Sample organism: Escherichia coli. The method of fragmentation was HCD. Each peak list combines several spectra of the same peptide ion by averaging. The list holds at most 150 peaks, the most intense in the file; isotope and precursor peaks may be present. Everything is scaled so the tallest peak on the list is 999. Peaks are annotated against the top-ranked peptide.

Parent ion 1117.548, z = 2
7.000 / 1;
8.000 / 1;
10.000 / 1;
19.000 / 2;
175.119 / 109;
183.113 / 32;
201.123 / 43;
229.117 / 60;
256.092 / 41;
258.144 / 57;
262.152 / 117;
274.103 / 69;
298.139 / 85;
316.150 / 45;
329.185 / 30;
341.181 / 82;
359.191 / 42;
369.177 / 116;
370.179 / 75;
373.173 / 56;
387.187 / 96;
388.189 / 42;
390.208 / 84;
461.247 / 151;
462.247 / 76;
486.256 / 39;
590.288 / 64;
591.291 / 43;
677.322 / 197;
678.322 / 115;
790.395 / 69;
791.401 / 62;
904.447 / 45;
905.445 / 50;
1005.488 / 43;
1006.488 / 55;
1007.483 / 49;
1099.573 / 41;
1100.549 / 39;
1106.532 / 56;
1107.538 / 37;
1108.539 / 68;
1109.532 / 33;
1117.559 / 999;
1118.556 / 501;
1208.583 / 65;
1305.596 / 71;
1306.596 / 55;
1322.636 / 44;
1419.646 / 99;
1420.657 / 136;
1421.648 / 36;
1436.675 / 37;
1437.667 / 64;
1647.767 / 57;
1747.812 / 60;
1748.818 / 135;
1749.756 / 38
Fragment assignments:
y1+ +R: 175.119
y2+ +S: 262.152
y3+ +Q: 390.208
y4+ +A: 461.247
y5+ +E: 590.288
y6+ +S: 677.322
y7+ +L: 790.395
y8+ +N[Deamidated]: 905.445
y9+ +T: 1006.488
y11+ +TT: 1208.583
y12+ +N: 1322.636
y13+ +N: 1436.675
b2+ +LD: 229.117
b3+ +S: 316.150
b4+ +A: 387.187
y3-NH3+: 373.173
y12-NH3+: 1305.596
y13-NH3+: 1419.646
b3-H2O+: 298.139
b4-H2O+: 369.177
a2+: 201.123
a4+: 359.191
p-H2O++: 1108.539
p++: 1117.559
int. DSA-H2O: 256.092
int. DSA: 274.103
b4+ M+1: 388.189
y4+ M+1: 462.247
y5+ M+1: 591.291
y6+ M+1: 678.322
y7+ M+1: 791.401
y9+ M+1: 1007.483
y12-NH3+ M+1: 1306.596
y13-NH3+ M+1: 1420.657
y13-NH3+ M+2: 1421.648
Peptide matches:
- LDSAIANLNNTTTN[Deamidated]LSEAQSR, probability 60%
- LDSAIANLNN[Deamidated]TTTNLSEAQSR, probability 35%